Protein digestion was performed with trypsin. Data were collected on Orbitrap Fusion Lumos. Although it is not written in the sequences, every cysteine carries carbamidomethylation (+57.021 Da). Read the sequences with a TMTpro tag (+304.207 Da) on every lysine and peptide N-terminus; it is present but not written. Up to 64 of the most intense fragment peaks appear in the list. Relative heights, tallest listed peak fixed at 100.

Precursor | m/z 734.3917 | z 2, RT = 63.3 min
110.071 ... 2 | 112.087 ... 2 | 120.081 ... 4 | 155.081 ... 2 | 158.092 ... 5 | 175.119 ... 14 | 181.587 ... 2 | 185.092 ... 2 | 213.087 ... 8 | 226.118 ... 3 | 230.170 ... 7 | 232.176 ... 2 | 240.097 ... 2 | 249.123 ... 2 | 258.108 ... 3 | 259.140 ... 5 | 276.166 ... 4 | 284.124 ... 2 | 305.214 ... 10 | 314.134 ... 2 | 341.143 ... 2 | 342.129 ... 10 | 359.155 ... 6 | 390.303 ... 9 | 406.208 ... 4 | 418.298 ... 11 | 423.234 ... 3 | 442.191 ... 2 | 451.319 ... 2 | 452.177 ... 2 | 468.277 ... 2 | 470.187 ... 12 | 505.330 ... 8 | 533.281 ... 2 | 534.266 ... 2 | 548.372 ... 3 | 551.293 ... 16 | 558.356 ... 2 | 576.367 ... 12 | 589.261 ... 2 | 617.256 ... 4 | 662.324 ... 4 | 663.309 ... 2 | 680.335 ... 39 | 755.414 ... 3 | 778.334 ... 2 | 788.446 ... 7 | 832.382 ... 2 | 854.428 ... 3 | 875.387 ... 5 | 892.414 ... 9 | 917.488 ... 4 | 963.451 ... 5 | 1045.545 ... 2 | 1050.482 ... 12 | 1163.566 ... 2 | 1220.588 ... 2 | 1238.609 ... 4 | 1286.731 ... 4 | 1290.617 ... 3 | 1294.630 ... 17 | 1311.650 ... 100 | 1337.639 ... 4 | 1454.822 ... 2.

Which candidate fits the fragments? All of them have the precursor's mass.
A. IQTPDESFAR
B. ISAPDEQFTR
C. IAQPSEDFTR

The answer is ISAPDEQFTR, option B.

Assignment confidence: 0.99
Ion assignments:
175.119: y1
276.166: y2
423.234: y3
551.293: y4
680.335: y5
892.414: y7
963.451: y8
1050.482: y9
418.298: b1
505.330: b2
576.367: b3
788.446: b5
917.488: b6
1045.545: b7
158.092: y1-NH3
259.140: y2-NH3
406.208: y3-NH3
533.281: y4-H2O
534.266: y4-NH3
662.324: y5-H2O
663.309: y5-NH3
778.334: y6-NH3
875.387: y7-NH3
558.356: b3-H2O
390.303: a1
548.372: a3
185.092: int. PD-CO
213.087: int. PD
240.097: int. EQ-H2O
249.123: int. FT
258.108: int. EQ
284.124: int. APD
342.129: int. PDE
470.187: int. PDEQ
617.256: int. PDEQF
112.087: immonium R-NH3
120.081: immonium F
305.214: whole tag